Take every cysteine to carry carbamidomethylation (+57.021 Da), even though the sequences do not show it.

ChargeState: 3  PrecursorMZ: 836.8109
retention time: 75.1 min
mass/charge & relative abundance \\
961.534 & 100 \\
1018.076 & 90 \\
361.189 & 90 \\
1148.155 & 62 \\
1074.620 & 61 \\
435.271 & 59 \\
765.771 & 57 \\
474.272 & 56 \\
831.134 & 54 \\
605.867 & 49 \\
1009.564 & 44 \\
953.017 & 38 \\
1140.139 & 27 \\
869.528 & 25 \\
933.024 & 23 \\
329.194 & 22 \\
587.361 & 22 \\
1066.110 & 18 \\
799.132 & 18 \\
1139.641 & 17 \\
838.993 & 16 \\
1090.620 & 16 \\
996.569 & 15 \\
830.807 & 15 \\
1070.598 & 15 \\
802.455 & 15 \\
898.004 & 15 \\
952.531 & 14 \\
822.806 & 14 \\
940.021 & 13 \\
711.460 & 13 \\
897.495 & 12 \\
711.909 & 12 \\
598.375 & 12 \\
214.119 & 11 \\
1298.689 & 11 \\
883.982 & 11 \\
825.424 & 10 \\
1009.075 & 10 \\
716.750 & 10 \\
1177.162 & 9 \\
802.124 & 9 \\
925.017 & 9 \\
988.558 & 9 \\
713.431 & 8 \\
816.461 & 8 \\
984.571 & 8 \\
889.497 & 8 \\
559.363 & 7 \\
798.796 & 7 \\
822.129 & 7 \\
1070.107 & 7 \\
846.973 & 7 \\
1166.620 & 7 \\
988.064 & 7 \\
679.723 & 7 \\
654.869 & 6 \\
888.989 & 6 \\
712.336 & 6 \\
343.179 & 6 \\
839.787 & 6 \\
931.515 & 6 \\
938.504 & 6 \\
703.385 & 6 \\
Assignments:
  214.119 b_2+
  329.194 y_3+
  343.179 b_3-H2O+
  361.189 b_3+
  435.271 y_8++
  474.272 b_4+
  559.363 a_5+
  587.361 b_5+
  598.375 y_5+
  605.867 y_11++
  654.869 y_12-NH3++
  711.460 y_6+
  711.909 y_13++
  716.750 y_20+++
  765.771 y_21+++
  798.796 y_22+++
  799.132 y_22+++ isotope
  816.461 b_8+
  830.807 precursor-H2O+++
  831.134 precursor-NH3+++
  846.973 y_15++
  869.528 y_8+
  888.989 y_16-NH3++
  889.497 y_16-NH3++ isotope
  897.495 y_16++
  898.004 y_16++ isotope
  933.024 y_17++
  952.531 y_18-H2O++
  953.017 y_18-NH3++
  961.534 y_18++
  984.571 y_9+
  1009.075 y_19-H2O++
  1009.564 y_19-NH3++
  1018.076 y_19++
  1066.110 y_20-NH3++
  1074.620 y_20++
  1090.620 b_20++
  1139.641 y_21-NH3++
  1140.139 y_21-NH3++ isotope
  1148.155 y_21++
  1166.620 b_11-NH3+
  1298.689 b_12+
Proposed peptide: NVFIIGATNRPDIIDSAILRPGR
P(correct): 50%
Alternatives: NVFIIGATNRPDILDSAILRPGR 50%
Precursor neutral mass: 2507.411 Da

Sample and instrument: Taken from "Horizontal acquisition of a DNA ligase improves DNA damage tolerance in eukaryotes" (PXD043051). The sample under study is from Adineta vaga. Conditions of this sample: material: whole animal soluble protein extract. Proteins were subjected to digestion with trypsin. Analysis was carried out on timsTOF Pro.